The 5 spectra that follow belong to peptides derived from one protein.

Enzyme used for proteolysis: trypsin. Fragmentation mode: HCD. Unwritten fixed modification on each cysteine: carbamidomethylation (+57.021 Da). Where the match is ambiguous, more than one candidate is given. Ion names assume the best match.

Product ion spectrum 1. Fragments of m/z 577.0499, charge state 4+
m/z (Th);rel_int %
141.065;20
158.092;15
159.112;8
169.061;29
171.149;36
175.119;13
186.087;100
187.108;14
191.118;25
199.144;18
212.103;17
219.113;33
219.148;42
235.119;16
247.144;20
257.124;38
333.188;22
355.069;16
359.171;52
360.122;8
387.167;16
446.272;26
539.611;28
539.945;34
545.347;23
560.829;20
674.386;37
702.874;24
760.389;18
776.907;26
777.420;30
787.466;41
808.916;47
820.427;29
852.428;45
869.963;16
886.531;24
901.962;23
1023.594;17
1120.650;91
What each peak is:
158.092  a2
159.112  VS-CO internal
169.061  b2-NH3
171.149  VV-CO internal
175.119  y1
186.087  b2
187.108  VS internal
191.118  AF-CO internal
199.144  VV internal
219.113  AF internal
219.148  FV-CO internal
235.119  HP internal
247.144  FV internal
257.124  b3
333.188  y3
360.122  PDM[Oxidation] internal
387.167  b4-NH3
446.272  y4
539.611  y14³⁺
539.945  y14³⁺ isotope
545.347  y5
560.829  y10²⁺
674.386  y6
702.874  y12²⁺
760.389  y13²⁺
787.466  y7
808.916  y14²⁺
820.427  y15-CH4SO²⁺
852.428  y15²⁺
869.963  y16-CH4SO²⁺
886.531  y8
901.962  y16²⁺
1023.594  y9
1120.650  y10
Best hit: ANAFVVSPDM[Oxidation]HPHVIEVIGTR (firm)

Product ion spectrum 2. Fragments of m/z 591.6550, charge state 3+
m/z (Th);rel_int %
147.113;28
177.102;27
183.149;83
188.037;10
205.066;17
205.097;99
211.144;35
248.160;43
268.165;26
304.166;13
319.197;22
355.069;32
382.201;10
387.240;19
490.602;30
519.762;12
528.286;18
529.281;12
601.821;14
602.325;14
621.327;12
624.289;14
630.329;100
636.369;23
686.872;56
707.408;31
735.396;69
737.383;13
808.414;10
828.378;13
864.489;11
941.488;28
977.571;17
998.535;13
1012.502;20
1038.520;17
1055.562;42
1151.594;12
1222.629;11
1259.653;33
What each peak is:
147.113  y1
177.102  a2
183.149  PL-CO internal
205.097  b2
211.144  PL internal
248.160  y2
268.165  PLG internal
304.166  b3
319.197  y3
490.602  y15³⁺
528.286  y11²⁺
601.821  y12²⁺
602.325  y12²⁺ isotope
621.327  y13-H2O²⁺
630.329  y13²⁺
636.369  y6
686.872  y14²⁺
707.408  y7
735.396  y15²⁺
998.535  y10
1055.562  y11
1259.653  y13
Best hit: FGVPLGFGGPHAGFLATK (firm)

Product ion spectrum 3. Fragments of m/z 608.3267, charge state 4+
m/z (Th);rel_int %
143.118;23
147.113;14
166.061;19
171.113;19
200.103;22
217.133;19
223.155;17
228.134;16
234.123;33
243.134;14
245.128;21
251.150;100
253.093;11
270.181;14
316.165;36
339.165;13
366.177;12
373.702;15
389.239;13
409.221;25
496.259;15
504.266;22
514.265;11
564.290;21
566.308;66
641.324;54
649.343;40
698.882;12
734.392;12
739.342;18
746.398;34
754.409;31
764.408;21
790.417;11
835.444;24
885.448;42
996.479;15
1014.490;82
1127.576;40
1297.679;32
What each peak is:
143.118  AV-CO internal
147.113  y1
171.113  AV internal
200.103  AQ internal
217.133  PF-CO internal
223.155  a2
228.134  AVG internal
243.134  IE internal
245.128  PF internal
251.150  b2
253.093  HD internal
270.181  VGL internal
316.165  PFA internal
366.177  IHD internal
373.702  b7-H2O²⁺
389.239  y3
409.221  b8-H2O²⁺
504.266  y4
514.265  PFAPT internal
564.290  y9²⁺
566.308  b5
641.324  y5
649.343  y11²⁺
698.882  y12²⁺
734.392  y13²⁺
746.398  b7-H2O
754.409  y6
764.408  b7
835.444  b8
885.448  y7
996.479  y8-H2O
1014.490  y8
1127.576  y9
1297.679  y11
Best hit: LHPFAPTAQAVGLIEMIHDLEK (firm)

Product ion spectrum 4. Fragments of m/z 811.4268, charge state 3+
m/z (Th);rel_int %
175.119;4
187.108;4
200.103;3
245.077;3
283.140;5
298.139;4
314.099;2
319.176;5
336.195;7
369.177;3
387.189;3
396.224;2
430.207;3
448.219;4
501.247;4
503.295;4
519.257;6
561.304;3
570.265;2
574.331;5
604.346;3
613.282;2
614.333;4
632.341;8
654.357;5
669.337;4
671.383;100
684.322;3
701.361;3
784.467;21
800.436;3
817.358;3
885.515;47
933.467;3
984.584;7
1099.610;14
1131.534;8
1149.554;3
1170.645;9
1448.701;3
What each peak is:
175.119  y1
187.108  SV internal
200.103  b3
245.077  DE internal
283.140  PAN internal
336.195  y6²⁺
387.189  SLAD internal
396.224  LPAN internal
430.207  b5-H2O
448.219  b5
501.247  b6-H2O
503.295  y4
519.257  b6
574.331  y5
604.346  a7
614.333  b7-H2O
632.341  b7
654.357  y6-NH3
671.383  y6
701.361  b8-H2O
784.467  y7
800.436  b9-H2O
885.515  y8
933.467  b10
984.584  y9
1099.610  y10
1131.534  b12-H2O
1170.645  y11
1448.701  b15
Best hit: AAGFTALSVDESLADVTLPANLTR (firm)

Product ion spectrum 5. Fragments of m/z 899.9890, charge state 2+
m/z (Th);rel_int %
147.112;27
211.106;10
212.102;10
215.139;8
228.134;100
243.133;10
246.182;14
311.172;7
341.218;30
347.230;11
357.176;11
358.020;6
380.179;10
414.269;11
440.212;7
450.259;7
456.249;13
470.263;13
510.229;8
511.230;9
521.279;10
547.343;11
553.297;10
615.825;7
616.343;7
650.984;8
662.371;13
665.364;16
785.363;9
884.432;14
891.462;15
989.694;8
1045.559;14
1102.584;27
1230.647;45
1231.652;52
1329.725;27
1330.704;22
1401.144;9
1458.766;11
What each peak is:
147.112  y1
211.106  b2-NH3
215.139  LE-CO internal
228.134  b2
243.133  LE internal
246.182  y2
341.218  b3
347.230  y3
357.176  NLE internal
470.263  b4
547.343  y5
615.825  y12²⁺
662.371  y6
665.364  y13²⁺
891.462  b9
1045.559  y9
1102.584  y10
1230.647  y12
1231.652  y12 isotope
1329.725  y13
1458.766  y14
Best hit: LNLEVGAGHVFDTVTVK (firm)

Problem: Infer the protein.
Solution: Glycine dehydrogenase (decarboxylating) (gcvP, Q6MPZ6, Bdellovibrio bacteriovorus).

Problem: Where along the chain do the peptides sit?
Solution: ANAFVVSPDMHPHVIEVIGTR (168-188), FGVPLGFGGPHAGFLATK (271-288), LNLEVGAGHVFDTVTVK (376-392), AAGFTALSVDESLADVTLPANLTR (443-466), LHPFAPTAQAVGLIEMIHDLEK (530-551).

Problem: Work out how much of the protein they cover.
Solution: Covered residues: 102/958 (11%).